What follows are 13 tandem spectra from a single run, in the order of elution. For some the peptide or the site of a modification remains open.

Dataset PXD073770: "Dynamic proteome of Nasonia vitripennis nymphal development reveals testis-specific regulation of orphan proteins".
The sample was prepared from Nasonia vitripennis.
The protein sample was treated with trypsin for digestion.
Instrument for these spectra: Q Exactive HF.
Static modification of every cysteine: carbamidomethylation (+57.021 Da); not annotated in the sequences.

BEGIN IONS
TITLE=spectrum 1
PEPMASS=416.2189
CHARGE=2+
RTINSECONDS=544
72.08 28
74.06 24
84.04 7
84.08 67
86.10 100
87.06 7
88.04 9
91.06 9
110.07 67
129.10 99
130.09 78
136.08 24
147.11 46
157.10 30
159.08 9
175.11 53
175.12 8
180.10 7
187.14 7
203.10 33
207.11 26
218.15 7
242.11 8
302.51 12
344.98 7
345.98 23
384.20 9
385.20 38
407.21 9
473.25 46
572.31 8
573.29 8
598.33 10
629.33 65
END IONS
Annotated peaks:
629.33 → y6
175.11 → a2
473.25 → y4
203.10 → b2
72.08 → immonium V
74.06 → a1
407.21 → parent-H2O++
572.31 → y5
175.12 → y1
242.11 → b3-H2O
87.06 → immonium N
Best hit: TTGVSNPR
Confidence in the match: leaning

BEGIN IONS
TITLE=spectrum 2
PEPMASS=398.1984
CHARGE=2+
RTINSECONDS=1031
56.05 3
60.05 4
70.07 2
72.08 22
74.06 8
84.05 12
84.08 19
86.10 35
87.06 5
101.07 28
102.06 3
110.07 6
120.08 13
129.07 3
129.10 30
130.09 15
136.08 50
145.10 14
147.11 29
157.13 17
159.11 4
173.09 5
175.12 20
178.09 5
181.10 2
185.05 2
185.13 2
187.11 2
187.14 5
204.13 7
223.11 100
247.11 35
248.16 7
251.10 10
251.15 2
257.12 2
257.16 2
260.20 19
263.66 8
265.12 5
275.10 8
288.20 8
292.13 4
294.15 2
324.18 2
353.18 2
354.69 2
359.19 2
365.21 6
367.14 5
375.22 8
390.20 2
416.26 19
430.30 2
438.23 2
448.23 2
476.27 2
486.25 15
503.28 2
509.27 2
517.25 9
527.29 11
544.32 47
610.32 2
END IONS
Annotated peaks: none
Best hit: no peptide assigned

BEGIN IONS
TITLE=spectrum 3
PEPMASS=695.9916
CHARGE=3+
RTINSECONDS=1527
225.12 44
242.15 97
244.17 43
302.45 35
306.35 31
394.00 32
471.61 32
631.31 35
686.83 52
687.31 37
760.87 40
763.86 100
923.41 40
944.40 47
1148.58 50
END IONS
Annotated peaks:
763.86 → y13++
242.15 → b2
686.83 → y11++
225.12 → b2-NH3
Best hit: LQCTGPGPYSITHHM[Oxidation]TNR
Confidence in the match: tentative

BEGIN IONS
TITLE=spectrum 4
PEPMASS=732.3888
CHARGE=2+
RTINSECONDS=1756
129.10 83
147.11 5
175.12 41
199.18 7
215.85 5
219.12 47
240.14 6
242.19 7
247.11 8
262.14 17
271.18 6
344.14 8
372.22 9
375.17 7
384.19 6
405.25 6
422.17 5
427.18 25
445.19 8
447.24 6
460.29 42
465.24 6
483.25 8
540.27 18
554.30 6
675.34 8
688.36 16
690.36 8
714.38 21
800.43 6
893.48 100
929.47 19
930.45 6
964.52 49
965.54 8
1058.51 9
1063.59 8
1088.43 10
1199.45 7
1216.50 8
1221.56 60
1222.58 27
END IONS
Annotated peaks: none
Best hit: unassigned

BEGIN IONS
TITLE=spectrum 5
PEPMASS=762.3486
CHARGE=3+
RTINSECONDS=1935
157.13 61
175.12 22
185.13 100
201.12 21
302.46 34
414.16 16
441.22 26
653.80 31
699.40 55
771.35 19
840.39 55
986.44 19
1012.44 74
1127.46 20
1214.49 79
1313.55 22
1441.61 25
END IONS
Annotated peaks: none
Best hit: unknown

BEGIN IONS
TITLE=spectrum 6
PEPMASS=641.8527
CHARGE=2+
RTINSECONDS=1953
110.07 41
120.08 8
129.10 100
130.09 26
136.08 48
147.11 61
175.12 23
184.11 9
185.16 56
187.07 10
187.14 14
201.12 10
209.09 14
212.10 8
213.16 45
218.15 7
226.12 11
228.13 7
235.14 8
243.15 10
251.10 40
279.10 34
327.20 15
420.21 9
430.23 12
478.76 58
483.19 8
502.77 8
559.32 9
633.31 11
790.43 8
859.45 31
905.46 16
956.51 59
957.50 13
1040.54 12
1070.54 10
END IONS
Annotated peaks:
129.10 → y1-H2O
147.11 → y1
956.51 → y10
478.76 → y10++
185.16 → a2
213.16 → b2
859.45 → y9
130.09 → y1-NH3
327.20 → b3
430.23 → y9++
1070.54 → y11
187.07 → int AD
201.12 → int VT
184.11 → int NP-CO
212.10 → int NP
Best hit: IVNPPASAVTADK
Confidence in the match: leaning

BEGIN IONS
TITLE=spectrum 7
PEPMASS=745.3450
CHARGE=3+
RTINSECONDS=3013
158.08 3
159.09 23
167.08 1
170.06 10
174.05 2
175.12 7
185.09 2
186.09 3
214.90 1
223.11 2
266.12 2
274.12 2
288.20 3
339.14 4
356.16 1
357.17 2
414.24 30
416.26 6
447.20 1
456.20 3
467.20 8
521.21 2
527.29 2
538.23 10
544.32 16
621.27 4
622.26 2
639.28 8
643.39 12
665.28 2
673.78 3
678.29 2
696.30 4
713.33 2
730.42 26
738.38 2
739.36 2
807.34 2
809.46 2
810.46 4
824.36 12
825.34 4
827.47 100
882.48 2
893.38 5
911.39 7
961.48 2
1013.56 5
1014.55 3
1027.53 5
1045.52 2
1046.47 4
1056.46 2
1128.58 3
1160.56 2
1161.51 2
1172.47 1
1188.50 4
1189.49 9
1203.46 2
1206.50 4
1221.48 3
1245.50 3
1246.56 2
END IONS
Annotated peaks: none
Best hit: unassigned

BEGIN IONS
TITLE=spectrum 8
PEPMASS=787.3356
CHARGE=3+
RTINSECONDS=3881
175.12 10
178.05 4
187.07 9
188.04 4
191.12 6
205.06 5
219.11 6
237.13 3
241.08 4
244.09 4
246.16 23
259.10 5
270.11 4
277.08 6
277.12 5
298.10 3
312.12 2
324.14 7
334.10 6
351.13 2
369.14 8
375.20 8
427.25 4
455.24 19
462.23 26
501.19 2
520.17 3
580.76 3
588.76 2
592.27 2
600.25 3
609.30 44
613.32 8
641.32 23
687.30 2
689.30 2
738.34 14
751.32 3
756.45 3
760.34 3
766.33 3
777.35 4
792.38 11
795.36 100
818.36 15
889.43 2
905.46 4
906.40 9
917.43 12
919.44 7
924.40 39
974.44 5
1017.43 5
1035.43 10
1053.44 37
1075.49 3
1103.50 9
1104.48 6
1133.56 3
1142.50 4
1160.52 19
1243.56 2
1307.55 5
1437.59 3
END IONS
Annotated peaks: none
Best hit: no peptide assigned

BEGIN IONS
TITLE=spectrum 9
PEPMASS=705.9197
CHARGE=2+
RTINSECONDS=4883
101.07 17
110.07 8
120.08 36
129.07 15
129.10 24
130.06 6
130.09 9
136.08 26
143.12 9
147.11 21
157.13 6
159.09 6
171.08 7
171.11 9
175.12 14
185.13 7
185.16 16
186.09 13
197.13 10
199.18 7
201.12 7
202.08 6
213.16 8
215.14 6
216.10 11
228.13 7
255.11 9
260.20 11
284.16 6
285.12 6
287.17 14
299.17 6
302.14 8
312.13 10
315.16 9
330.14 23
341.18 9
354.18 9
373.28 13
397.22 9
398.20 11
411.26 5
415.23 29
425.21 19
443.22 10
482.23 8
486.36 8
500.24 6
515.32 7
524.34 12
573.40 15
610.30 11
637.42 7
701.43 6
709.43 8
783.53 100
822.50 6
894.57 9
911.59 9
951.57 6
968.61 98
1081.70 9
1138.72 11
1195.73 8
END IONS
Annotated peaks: none
Best hit: unassigned

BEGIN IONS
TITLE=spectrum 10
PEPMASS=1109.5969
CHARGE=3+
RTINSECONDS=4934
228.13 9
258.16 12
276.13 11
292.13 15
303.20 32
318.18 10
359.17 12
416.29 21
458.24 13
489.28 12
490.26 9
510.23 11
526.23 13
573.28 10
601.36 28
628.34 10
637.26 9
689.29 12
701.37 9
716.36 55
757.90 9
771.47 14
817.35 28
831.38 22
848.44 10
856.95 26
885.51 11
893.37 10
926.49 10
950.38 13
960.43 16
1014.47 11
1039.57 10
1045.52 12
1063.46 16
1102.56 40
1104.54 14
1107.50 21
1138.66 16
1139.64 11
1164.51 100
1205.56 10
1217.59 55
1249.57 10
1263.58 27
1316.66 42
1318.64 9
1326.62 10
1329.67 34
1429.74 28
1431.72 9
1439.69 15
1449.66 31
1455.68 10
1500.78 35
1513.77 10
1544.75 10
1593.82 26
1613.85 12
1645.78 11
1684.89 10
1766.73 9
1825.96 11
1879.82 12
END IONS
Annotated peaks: none
Best hit: no peptide assigned

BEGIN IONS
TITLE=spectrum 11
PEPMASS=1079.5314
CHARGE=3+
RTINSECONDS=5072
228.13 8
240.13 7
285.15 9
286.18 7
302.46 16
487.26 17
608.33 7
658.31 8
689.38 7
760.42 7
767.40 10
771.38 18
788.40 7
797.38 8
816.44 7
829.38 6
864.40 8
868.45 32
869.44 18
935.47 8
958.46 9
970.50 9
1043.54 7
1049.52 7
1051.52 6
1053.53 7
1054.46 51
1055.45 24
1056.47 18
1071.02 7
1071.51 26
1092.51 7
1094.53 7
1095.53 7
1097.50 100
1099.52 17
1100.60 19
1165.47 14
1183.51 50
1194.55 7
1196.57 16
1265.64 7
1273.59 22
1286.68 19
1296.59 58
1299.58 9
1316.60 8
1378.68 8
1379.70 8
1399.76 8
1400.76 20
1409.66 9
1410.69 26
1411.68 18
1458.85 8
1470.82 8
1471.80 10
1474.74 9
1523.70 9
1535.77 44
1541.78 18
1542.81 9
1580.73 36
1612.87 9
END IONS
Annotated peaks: none
Best hit: unidentified

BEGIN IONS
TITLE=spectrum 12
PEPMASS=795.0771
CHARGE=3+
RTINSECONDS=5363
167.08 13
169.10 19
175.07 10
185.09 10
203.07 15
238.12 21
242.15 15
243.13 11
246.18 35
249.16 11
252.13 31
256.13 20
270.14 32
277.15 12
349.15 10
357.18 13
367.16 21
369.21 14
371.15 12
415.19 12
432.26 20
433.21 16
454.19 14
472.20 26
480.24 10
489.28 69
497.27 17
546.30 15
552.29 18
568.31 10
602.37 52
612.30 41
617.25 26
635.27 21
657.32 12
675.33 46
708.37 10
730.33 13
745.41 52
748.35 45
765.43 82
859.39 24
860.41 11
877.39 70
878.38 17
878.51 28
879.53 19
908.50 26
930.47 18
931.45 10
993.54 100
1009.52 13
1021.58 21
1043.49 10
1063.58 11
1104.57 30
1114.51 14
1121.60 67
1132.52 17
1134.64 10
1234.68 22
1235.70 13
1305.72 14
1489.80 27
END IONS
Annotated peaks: none
Best hit: not identified

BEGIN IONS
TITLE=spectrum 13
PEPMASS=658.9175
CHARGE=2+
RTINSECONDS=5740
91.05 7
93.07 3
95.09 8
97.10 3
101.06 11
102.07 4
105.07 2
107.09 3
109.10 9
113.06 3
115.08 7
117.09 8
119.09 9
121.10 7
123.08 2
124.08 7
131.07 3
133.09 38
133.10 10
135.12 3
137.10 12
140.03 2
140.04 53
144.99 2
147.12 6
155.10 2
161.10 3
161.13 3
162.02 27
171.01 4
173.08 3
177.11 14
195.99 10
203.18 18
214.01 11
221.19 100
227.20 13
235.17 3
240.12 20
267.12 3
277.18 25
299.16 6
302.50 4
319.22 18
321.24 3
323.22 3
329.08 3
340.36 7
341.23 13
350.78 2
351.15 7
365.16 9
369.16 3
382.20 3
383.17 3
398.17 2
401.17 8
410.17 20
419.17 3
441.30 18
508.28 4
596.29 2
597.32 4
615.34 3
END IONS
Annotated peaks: none
Best hit: not identified